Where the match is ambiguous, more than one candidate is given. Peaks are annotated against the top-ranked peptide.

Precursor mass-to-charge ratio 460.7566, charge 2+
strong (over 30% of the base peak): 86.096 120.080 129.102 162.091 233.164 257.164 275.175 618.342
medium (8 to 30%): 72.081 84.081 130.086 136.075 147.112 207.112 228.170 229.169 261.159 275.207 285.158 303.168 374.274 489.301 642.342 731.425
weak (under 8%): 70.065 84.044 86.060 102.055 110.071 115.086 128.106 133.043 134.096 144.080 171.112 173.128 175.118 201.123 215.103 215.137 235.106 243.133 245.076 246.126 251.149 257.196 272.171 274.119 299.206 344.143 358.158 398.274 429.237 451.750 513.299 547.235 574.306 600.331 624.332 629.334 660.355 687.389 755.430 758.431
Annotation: 147.112 is y1 +K | 275.207 is y2 +K | 374.274 is y3 +V | 489.301 is y4 +D | 618.342 is y5 +E | 731.425 is y6 +L | 303.168 is b2 +(ac)-FL | 547.235 is b4 +ED | 129.102 is y1-H2O | 130.086 is y1-NH3 | 257.196 is y2-H2O | 600.331 is y5-H2O | 285.158 is b2-H2O | 162.091 is a1 | 275.175 is a2 | 451.750 is parent-H2O++ | 215.103 is internal DV | 215.137 is internal LE-CO | 228.170 is internal VK | 243.133 is internal LE | 245.076 is internal ED | 344.143 is internal EDV | 358.158 is internal LED | 72.081 is immonium V | 84.044 is immonium E-H2O | 84.081 is immonium K-NH3 | 86.096 is immonium L/I | 102.055 is immonium E | 120.080 is immonium F
Leading candidate: (ac)-FLEDVKK
Confidence: probable, 85%
Other possibilities: none in contention
Elemental formula: C43H69N9O13 | Calculated mass: 919.5015 Da | Mass error: -3.1 ppm | Intensity explained: 68% | Backbone bonds with an ion: 6 of 6 | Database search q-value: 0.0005 | Protein: Alpha-1-antitrypsin (SERPINA1, P01009) | Taxon: Homo sapiens | Precursor neutral mass: 919.499 Da | Order not shown by the fragments: none

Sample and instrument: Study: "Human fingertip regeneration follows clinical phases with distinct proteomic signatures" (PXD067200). In terms of species, the sample is from Homo sapiens. Experimental condition: material: wound fluid; clinical group: fingertip amputation wound; treatment: silicone finger cap. Protease for the digest: trypsin. For these measurements the instrument was Q Exactive HF.